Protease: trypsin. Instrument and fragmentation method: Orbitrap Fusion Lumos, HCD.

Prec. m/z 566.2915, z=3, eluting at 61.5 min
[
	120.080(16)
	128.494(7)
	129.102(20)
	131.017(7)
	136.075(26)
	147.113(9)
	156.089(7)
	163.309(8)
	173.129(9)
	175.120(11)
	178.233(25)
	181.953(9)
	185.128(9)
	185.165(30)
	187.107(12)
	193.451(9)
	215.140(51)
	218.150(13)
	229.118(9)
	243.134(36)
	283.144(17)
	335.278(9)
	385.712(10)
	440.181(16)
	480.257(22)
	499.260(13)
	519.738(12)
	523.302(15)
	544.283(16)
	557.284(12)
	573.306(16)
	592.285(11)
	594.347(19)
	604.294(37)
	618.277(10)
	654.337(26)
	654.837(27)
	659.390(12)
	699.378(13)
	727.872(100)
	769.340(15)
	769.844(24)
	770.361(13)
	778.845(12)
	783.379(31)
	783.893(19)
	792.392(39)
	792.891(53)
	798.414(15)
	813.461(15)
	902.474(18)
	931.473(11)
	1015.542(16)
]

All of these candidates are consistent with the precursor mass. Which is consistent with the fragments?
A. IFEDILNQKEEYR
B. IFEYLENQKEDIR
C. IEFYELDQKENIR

The answer is C. Count of matched b and y ions: 3 for A, 4 for B and 7 for C.

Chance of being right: 0.99
Explained peaks:
  175.120 y1
  659.390 y5
  902.474 y7
  654.337 y10^2
  727.872 y11^2
  792.392 y12^2
  243.134 b2
  385.712 y6-NH3^2
  215.140 a2
  440.181 internal EFY
  120.080 F immonium
  136.075 Y immonium
  654.837 y10^2 13C
  792.891 y12^2 13C